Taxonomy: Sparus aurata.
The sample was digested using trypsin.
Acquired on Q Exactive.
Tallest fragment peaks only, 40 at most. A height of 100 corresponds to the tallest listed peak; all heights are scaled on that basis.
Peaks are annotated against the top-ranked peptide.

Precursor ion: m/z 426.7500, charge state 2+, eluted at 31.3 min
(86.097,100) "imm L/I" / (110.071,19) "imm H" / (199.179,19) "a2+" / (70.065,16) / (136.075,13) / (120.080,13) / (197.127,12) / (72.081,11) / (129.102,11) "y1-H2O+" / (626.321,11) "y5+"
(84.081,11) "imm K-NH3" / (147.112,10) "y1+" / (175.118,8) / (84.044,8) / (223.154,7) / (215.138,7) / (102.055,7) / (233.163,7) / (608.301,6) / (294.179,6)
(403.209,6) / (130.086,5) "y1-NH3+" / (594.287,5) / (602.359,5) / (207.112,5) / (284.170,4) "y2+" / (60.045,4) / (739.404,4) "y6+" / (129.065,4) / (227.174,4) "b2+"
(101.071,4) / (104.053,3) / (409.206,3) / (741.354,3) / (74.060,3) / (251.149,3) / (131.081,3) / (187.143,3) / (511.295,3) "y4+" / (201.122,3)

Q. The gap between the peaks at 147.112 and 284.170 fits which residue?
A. It works out to 137.058, which fits histidine (H) (residue mass 137.059).

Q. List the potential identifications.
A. LLDLNHK
Confidence: 0.99

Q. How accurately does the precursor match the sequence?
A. The expected m/z is 426.7505, making the error -1.2 ppm.

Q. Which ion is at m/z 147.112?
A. m/z 147.112 is assigned as y1+, that is, the last residue (K), charge 1+.